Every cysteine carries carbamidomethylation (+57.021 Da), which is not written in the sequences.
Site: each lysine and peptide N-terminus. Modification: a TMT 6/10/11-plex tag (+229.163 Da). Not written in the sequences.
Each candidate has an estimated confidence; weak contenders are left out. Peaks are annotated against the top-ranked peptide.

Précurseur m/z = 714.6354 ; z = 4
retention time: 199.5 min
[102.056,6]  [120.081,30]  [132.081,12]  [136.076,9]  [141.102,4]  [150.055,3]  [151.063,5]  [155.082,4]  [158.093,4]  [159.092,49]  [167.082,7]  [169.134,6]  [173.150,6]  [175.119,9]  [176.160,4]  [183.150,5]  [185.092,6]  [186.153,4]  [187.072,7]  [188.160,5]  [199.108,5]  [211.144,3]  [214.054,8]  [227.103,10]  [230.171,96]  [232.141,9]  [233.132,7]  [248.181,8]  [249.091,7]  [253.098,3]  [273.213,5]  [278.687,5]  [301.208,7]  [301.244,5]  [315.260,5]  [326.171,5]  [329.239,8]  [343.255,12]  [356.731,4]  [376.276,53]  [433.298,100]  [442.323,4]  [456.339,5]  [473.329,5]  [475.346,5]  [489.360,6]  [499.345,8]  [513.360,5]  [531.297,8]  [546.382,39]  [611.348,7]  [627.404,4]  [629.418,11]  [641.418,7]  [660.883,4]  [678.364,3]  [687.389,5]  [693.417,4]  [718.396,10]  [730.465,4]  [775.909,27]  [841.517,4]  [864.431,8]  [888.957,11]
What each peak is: y1+ at 376.276, y2+ at 433.298, y3+ at 546.382, y4+ at 693.417, b1+ at 301.208, b3+ at 531.297, b4+ at 678.364, b6+ at 864.431, b7++ at 611.348, b8++ at 660.883, b9++ at 718.396, b10++ at 775.909, b12++ at 888.957, y4-CH4SO+ at 629.418, y5-CH4SO+ at 730.465, a1+ at 273.213, internal-AD at 187.072, internal-PE-CO at 199.108, internal-PE at 227.103, internal-TM[Oxidation] at 249.091, internal-PEV at 326.171, internal-DKVD at 687.389, immonium E at 102.056, immonium F at 120.081, immonium W at 159.092, tag ion at 230.171
ID: ATEFADKVDDPEVWTM[Oxidation]LGK
Posterior probability: 99%
Calculated monoisotopic mass: 2854.5031 Da
Share of listed intensity explained: 70%
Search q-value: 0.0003
Precursor neutral mass: 2854.512 Da
Order taken from the database: T2-E3, A5-D6, P11-E12, V13-T15

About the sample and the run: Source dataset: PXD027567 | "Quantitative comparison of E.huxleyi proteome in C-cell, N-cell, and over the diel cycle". This sample is of Emiliania huxleyi origin. Digestion of the proteins employed trypsin. Mass spectrometer Q Exactive HF, fragmentation HCD.